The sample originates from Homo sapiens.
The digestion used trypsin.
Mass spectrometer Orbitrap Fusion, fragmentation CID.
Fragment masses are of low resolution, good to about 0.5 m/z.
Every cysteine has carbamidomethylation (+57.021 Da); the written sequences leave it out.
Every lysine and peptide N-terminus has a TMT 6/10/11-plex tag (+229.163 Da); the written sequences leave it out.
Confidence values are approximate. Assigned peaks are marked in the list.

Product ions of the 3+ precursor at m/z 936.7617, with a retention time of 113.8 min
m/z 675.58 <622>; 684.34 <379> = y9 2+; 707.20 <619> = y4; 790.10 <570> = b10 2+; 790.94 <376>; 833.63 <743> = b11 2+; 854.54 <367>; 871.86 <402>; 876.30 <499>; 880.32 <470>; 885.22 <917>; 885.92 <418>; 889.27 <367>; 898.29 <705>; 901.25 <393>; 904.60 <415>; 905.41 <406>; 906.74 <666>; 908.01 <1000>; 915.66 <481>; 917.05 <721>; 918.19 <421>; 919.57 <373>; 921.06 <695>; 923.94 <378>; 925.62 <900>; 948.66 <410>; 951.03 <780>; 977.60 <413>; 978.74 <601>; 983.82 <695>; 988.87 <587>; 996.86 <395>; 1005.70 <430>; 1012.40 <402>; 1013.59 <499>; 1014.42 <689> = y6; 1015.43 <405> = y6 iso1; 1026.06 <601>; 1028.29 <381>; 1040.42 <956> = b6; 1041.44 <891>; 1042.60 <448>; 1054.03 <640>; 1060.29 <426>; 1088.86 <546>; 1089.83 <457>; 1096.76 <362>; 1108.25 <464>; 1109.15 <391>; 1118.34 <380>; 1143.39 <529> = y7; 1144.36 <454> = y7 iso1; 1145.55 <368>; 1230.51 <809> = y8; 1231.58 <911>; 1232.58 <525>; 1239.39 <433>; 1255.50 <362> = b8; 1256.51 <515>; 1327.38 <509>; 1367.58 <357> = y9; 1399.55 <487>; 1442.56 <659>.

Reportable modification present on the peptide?
None to report.

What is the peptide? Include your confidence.
FICFQDSQWHSECFNCGK
Estimated probability: 99%

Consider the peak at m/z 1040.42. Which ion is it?
m/z: 1040.42 | Ion: b6 | Description: the first 6 residues (FICFQD), charge 1+

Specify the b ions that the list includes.
b6, b8, b10 and b11.

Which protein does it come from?
Four and a half LIM domains protein 5 (FHL5, Q5TD97), residues 237 to 254.